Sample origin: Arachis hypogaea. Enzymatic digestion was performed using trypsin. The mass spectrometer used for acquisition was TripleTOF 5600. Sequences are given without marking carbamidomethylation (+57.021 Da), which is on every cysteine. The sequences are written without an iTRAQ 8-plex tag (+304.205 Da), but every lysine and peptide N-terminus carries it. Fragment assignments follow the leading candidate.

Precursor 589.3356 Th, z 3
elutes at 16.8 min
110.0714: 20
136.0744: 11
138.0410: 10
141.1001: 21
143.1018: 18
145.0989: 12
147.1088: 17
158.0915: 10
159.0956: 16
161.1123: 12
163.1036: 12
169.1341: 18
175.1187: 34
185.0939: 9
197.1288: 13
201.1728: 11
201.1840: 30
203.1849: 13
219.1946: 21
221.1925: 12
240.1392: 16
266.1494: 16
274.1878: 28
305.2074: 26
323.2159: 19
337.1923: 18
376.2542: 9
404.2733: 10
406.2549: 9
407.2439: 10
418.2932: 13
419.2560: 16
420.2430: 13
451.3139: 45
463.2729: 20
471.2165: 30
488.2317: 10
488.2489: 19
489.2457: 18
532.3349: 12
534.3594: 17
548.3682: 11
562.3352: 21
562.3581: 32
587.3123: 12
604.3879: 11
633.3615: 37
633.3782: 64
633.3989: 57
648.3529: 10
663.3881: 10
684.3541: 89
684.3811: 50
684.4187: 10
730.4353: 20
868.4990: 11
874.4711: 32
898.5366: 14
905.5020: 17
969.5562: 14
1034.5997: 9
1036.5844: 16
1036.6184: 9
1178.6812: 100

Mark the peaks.
158.0915 (y1-NH3), 175.1187 (y1), 266.1494 (int APP), 406.2549 (b1), 463.2729 (b2), 471.2165 (y4-NH3), 488.2489 (y4), 534.3594 (a3), 562.3581 (b3), 587.3123 (y5), 633.3782 (b4), 684.3541 (y6), 730.4353 (b5), 868.4990 (y8), 898.5366 (b7), 969.5562 (b8), 1036.5844 (y10)

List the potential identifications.
TGVAPPAAIPVPSER
Confidence: 0.99

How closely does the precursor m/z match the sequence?
The m/z calculates to 589.3420, so the error is -10.8 ppm.